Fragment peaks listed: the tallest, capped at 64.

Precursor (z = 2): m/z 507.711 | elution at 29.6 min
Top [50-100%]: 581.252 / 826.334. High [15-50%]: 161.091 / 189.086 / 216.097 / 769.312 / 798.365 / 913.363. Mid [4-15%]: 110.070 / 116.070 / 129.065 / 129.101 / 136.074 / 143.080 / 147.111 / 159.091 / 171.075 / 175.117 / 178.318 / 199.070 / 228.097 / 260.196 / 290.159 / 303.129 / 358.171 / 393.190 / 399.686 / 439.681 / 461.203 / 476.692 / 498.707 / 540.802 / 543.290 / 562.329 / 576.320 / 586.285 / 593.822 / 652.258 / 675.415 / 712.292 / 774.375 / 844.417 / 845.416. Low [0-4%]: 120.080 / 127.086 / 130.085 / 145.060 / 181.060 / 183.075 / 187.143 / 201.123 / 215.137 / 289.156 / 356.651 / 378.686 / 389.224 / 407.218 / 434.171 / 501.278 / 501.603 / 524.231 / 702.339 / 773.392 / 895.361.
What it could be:
- TSGGMGMSMR (0.99)
Modifications: none
Matched intensity: 52%
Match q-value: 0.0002
Order not shown by the fragments: S8-M9
Ion assignments: 175.117 y1+ | 393.190 y3+ | 524.231 y4+ | 581.252 y5+ | 712.292 y6+ | 356.651 y6++ | 769.312 y7+ | 826.334 y8+ | 913.363 y9+ | 189.086 b2+ | 303.129 b4+ | 434.171 b5+ | 895.361 y9-H2O+ | 171.075 b2-H2O+ | 228.097 b3-H2O+ | 161.091 a2+ | 498.707 precursor-H2O++ | 145.060 internal SG

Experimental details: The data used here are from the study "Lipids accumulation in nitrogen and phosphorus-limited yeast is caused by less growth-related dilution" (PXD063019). Species in the dataset: Yarrowia lipolytica and Rhodotorula toruloides. Sample details: strain: IFO0880; material: cells; method: label-free data-dependent acquisition, Orbitrap Fusion Lumos. The protease here was trypsin. The technique used to fragment the peptides was HCD.